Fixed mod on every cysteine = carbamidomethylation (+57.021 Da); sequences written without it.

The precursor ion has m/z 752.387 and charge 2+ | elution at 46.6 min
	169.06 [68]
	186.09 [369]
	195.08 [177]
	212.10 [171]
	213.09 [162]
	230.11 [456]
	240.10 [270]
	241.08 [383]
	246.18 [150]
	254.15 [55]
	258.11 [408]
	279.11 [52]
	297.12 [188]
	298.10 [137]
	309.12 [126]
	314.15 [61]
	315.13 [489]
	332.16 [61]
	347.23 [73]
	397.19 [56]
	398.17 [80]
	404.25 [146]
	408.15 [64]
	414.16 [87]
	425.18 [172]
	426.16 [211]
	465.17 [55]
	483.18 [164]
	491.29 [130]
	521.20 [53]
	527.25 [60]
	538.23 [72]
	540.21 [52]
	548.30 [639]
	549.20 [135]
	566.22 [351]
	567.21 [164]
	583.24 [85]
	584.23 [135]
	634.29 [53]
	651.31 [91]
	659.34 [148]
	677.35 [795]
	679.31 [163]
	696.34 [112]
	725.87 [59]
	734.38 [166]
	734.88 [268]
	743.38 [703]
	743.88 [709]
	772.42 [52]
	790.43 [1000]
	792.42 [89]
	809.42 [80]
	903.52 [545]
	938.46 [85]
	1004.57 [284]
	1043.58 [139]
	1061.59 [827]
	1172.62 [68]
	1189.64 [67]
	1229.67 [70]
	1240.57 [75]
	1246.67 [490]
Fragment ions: 246.18 -> y_2; 347.23 -> y_3; 404.25 -> y_4; 491.29 -> y_5; 548.30 -> y_6; 677.35 -> y_7; 790.43 -> y_8; 903.52 -> y_9; 1004.57 -> y_10; 1061.59 -> y_11; 1189.64 -> y_12; 1246.67 -> y_13; 258.11 -> b_2; 315.13 -> b_3; 659.34 -> y_7-H2O; 772.42 -> y_8-H2O; 1043.58 -> y_11-H2O; 1172.62 -> y_12-NH3; 240.10 -> b_2-H2O; 241.08 -> b_2-NH3; 297.12 -> b_3-H2O; 298.10 -> b_3-NH3; 425.18 -> b_4-H2O; 426.16 -> b_4-NH3; 483.18 -> b_5-NH3; 583.24 -> b_6-H2O; 584.23 -> b_6-NH3; 696.34 -> b_7-H2O; 809.42 -> b_8-H2O; 938.46 -> b_9-H2O; 230.11 -> a_2; 743.38 -> p-H2O^2+; 186.09 -> int. GQ; 743.88 -> p-H2O^2+ isotope
Assignment: QEGQGTIIEGSGTVK (near certain)
Molecular formula: C62H106N18O25
Matched intensity: 77%
Backbone bonds with an ion: 12 of 14
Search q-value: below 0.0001
Precursor neutral mass: 1502.759 Da
Stretches of unproven order: Q1-E2, V14-K15

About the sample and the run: Taxonomy: Bombyx mori. Sample conditions: material: whole animal; time: pupa, day 3 post-pupation; stage: pupa. Digested with trypsin. Setup: Orbitrap Exploris 480, HCD.